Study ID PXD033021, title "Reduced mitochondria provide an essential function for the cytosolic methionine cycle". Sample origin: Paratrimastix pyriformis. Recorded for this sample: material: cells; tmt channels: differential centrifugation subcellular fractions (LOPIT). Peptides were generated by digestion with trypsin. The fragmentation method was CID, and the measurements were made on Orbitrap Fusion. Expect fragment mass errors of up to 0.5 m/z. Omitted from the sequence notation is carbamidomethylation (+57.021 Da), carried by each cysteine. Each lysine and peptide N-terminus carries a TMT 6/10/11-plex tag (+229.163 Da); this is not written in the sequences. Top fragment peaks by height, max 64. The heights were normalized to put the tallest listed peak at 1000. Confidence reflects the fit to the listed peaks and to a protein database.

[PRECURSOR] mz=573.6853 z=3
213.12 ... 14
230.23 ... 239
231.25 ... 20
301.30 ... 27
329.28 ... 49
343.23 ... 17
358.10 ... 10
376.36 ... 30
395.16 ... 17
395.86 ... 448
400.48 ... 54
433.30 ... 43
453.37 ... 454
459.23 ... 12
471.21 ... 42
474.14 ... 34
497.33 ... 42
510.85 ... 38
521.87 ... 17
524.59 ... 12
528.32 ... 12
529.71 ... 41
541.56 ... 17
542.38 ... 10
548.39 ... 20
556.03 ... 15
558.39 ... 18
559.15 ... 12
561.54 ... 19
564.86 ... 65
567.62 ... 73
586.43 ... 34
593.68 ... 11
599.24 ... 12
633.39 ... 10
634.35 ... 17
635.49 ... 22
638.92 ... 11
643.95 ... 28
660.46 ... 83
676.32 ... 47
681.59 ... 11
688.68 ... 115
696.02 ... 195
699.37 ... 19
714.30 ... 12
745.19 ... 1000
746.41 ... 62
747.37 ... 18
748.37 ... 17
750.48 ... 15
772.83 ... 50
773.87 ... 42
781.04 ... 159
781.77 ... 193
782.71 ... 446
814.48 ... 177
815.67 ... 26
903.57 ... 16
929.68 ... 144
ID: VAWLDDKGK [99%]
Formula: C71[13C]12H134N15[15N]3O20
Calculated mass: 1718.0335 Da
Cleavages seen: 8 of 8
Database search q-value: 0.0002
Order not fixed by the main ion series: none
Labelled peaks:
mz,ion
376.36,y(1)
433.30,y(2)
395.86,y(3)^2+
453.37,y(4)^2+
510.85,y(5)^2+
660.46,y(7)^2+
696.02,y(8)^2+
329.28,b(1)
586.43,b(3)
814.48,b(5)
929.68,b(6)
643.95,b(7)^2+
301.30,a(1)
815.67,b(5) isotope